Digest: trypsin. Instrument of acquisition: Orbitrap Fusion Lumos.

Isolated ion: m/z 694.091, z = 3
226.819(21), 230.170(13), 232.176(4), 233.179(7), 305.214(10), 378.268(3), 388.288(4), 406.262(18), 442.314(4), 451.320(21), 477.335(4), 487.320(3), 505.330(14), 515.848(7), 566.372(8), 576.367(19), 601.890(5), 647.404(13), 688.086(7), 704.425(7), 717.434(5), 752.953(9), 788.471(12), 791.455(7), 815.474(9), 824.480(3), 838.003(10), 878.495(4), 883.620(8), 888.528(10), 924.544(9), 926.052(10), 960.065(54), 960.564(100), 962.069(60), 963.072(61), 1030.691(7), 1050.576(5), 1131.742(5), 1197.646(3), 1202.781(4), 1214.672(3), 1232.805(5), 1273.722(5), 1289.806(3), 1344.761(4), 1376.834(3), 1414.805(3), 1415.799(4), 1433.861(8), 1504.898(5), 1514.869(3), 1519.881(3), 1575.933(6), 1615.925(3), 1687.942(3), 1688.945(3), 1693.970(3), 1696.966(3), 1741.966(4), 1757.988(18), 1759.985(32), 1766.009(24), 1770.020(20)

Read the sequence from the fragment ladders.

The precursor is at m/z 694.091, its charge is 3+, and its neutral mass is 2079.251 Da.

y series | from C-terminus | start H2O + H+ (19.018):
y1 451.320: +432.302 = K(+304.21)
y2 883.620: +432.300 = K(+304.21)
y3 1030.691: +147.071 = F
y4 1131.742: +101.051 = T
y5 1202.781: +71.039 = A
y6 1289.806: +87.025 = S
y7 1376.834: +87.028 = S
y8 1433.861: +57.027 = G
y9 1504.898: +71.037 = A
y10 1575.933: +71.035 = A
Last y -> MH+ (whole peptide): 504.33 = possibly L/I + S, or T + V, after taking off the terminal +304.21 (order not shown)

Beginning at a proton (1.007), read the b ions from the N-terminus:
b1 406.262: +405.255 = T with the terminal +304.21
b2 505.330: +99.068 = V
b3 576.367: +71.037 = A
b4 647.404: +71.037 = A
b5 704.425: +57.021 = G
b6 791.455: +87.030 = S
b7 878.495: +87.040 = S
b9 1050.576: +172.081 = possibly A + T (order not shown)
b10 1197.646: +147.070 = F
Gap between the last b ion and the whole peptide (MH+, less water): 864.60 = a mass that would fit K(+304.21) + K(+304.21)

The peptide (tmtpro)-TVAAGSSATFK(tmtpro)K(tmtpro) is the match, with a theoretical mass of 2079.251 Da.

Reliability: 99%
Fragment annotation:
mz,ion
305.214,whole tag
378.268,a1
406.262,b1
442.314,y2++
451.320,y1
477.335,a2
487.320,b2-H2O
505.330,b2
515.848,y3++
566.372,y4++
576.367,b3
601.890,y5++
647.404,b4
688.086,precursor-H2O+++
704.425,b5
717.434,y8++
752.953,y9++
788.471,y10++
791.455,b6
815.474,b11++
838.003,y11++
878.495,b7
883.620,y2
1030.691,y3
1050.576,b9
1131.742,y4
1197.646,b10
1202.781,y5
1289.806,y6
1376.834,y7
1433.861,y8
1504.898,y9
1575.933,y10